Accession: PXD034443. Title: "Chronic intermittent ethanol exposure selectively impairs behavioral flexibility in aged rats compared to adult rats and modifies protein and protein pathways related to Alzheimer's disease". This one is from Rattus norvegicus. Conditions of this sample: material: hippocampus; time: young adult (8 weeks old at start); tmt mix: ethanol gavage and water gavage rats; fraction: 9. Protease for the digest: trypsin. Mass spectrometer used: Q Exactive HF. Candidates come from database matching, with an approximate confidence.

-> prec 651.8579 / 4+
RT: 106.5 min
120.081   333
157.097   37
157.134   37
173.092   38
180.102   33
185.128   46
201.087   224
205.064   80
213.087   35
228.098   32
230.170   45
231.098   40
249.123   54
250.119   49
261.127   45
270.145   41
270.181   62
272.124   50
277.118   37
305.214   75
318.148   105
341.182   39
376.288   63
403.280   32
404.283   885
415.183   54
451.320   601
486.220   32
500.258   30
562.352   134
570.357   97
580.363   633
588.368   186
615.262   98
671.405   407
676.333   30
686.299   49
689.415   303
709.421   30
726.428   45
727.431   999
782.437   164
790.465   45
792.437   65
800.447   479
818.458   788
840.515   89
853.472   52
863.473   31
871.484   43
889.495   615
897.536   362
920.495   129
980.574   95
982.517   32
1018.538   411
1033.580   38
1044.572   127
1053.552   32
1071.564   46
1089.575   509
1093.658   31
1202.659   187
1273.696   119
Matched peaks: y1 +K[TMTpro] = 451.32, y2 +E = 580.36, y3 +F = 727.43, y4 +L = 840.52, y5 +G = 897.54, y6 +M[Oxidation] = 1044.57, b1 +[TMTpro]-V = 404.28, b3 +PS = 588.37, b4 +T = 689.42, b5 +E = 818.46, b6 +A = 889.50, b7 +E = 1018.54, b8 +A = 1089.58, b9 +L = 1202.66, b10 +A = 1273.70, y2-H2O = 562.35, y3-H2O = 709.42, y6-CH4SO = 980.57, y7-CH4SO = 1093.66, b3-H2O = 570.36, b4-H2O = 671.41, b5-H2O = 800.45, b6-H2O = 871.48, b8-H2O = 1071.56, a1 = 376.29, a5 = 790.47, internal AL-CO = 157.13, internal EA-CO = 173.09, internal AL = 185.13, internal EA = 201.09, internal M[Oxidation]G = 205.06, internal TE-H2O = 213.09, internal TE = 231.10, internal FE-CO = 249.12, internal LM[Oxidation] = 261.13, internal AEA = 272.12, internal FE = 277.12, internal LM[Oxidation]G = 318.15, internal PSTE = 415.18, internal PSTEA = 486.22, internal PSTEAE = 615.26, immonium F = 120.08, intact tag = 305.21
Suggested sequence: [TMTpro]-VPSTEAEALASSLM[Oxidation]GLFEK[TMTpro]
Estimated confidence: very high
PTMs: a TMTpro tag on the N-terminus, oxidation on M14 and a TMTpro tag on K19
Protein: Rab GDP dissociation inhibitor beta (Gdi2, P50399)
Precursor neutral mass: 2603.402 Da
Order taken from the database: P2-S3, S11-L13